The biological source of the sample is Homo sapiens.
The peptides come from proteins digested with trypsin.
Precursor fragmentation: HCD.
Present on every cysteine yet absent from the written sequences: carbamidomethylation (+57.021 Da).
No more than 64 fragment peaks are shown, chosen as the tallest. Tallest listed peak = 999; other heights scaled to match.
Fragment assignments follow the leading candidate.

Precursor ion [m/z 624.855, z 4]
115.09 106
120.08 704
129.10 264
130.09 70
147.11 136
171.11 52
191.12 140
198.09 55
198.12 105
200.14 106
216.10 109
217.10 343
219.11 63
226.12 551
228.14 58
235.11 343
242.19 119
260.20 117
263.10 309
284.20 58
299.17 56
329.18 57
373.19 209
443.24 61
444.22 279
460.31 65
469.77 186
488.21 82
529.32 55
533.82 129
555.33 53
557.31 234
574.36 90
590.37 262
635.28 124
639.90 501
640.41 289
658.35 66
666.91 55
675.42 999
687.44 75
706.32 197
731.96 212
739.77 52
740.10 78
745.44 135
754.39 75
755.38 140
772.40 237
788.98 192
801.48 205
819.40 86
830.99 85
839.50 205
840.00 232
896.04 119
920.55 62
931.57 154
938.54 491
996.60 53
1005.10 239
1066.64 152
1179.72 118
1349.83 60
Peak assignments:
- 120.08: F immonium
- 129.10: y1-H2O
- 130.09: y1-NH3
- 147.11: y1
- 171.11: int(AV)
- 191.12: int(FA-CO)
- 198.09: int(TN-H2O)
- 198.12: int(PQ-CO)
- 200.14: int(NI-CO)
- 216.10: int(TN)
- 219.11: int(FA)
- 226.12: int(PQ)
- 228.14: int(NI)
- 235.11: a2
- 242.19: y2-H2O
- 260.20: y2
- 263.10: b2
- 284.20: int(IAV)
- 299.17: int(NIA)
- 329.18: int(LTN)
- 373.19: int(PQF)
- 444.22: int(PQFA)
- 460.31: y4
- 469.77: y8 2+
- 488.21: b4
- 533.82: y9 2+
- 557.31: int(PQFAL)
- 574.36: y5
- 590.37: y10 2+
- 635.28: b5
- 639.90: y11 2+
- 658.35: int(PQFALT)
- 666.91: y12-NH3 2+
- 675.42: y12 2+
- 687.44: y6
- 706.32: b6
- 731.96: y13 2+
- 745.44: y20 3+
- 788.98: y14 2+
- 801.48: y7
- 819.40: b7
- 830.99: y15-NH3 2+
- 839.50: y15 2+
- 840.00: y15 2+ isotope
- 896.04: y16 2+
- 931.57: y17 2+
- 938.54: y8
- 996.60: y18-NH3 2+
- 1005.10: y18 2+
- 1066.64: y9
- 1179.72: y10
- 1349.83: y12
Likeliest peptide: FDPQFALTNIAVLKHNLNSLIK
Reliability: 99%
Modifications: none; Cleavages seen: 18 of 21; From protein: HLA class II histocompatibility antigen, DQ alpha 1 chain (HLA-DQA1, P01909); Protein positions: 79-100; Neutral mass: 2495.391 Da